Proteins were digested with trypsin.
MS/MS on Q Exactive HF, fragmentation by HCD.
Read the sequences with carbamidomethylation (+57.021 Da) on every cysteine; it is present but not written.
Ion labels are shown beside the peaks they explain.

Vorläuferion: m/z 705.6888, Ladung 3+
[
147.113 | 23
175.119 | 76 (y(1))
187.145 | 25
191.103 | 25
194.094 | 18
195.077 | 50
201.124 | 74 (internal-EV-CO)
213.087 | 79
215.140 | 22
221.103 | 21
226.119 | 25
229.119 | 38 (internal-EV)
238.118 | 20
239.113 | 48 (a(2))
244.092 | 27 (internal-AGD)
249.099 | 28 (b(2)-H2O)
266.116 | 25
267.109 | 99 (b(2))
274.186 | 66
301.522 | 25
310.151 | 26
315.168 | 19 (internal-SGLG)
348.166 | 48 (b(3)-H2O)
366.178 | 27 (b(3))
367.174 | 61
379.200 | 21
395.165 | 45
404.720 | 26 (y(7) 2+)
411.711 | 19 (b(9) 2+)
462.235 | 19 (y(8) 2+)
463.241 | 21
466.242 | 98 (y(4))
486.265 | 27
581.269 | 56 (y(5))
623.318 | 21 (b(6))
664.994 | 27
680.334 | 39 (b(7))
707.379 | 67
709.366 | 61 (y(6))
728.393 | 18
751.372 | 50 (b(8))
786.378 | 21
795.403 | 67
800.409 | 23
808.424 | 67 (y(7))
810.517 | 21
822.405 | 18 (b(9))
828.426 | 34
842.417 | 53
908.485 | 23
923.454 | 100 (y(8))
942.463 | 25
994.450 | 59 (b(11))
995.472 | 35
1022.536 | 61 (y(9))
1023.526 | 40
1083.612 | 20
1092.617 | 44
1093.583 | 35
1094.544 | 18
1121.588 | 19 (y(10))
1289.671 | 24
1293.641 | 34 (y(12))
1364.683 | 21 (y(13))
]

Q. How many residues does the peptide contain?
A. Residues: 21.

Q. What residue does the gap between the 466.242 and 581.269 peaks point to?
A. Observed difference: 115.027. Matching residue: aspartate (D). Residue mass: 115.027.

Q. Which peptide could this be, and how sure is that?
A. HEVSGLGAAGDVVDVKDGYAR
Chance of being right: 99%

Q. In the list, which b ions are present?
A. b2, b3, b6, b7, b8, b9 and b11.

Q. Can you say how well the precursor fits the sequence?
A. Error +2.5 ppm vs. calculated m/z 705.6870.